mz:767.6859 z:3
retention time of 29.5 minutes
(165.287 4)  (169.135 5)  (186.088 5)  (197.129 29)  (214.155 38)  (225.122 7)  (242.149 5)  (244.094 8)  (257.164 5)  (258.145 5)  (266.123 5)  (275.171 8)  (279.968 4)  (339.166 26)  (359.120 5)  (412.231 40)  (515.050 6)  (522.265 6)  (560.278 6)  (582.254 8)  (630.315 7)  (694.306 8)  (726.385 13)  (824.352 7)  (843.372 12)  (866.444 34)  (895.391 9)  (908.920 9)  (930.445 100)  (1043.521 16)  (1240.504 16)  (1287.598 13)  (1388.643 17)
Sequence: QLNEDQNATDEIGM[+15.9949]NSIHQK (0.90)
Formula: C92H149N29O38S
Calculated monoisotopic mass: 2300.0339 Da
Mass error: +0.9 ppm
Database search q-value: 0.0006
Protein match: FPL domain-containing protein (GSPATT00027530001, A0EIR0)
Precursor neutral mass: 2300.036 Da
Order taken from the database: Q1-L2, N3-E4, D5-A8, D10-E11, G13-M14, N15-I17, Q19-K20
Identified fragments: 930.45 (y8), 412.23 (y3), 214.16 (a2), 866.44 (y8-CH4SO), 339.17 (b3-NH3), 1388.64 (y12), 1043.52 (y9), 1240.50 (b11-H2O), 1287.60 (y11), 726.39 (y6), 908.92 (y16^2), 895.39 (b8-H2O), 275.17 (y2), 244.09 (int. NE), 582.25 (b5-H2O), 824.35 (b7-H2O), 225.12 (b2-NH3), 522.27 (y9^2), 359.12 (int. NED), 266.12 (int. HQ), 186.09 (int. NA), 258.15 (y2-NH3), 242.15 (b2)

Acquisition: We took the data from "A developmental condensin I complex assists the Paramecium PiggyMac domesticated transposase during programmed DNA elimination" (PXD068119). Origin (species): Paramecium tetraurelia. Digest: trypsin. Run on timsTOF Pro 2.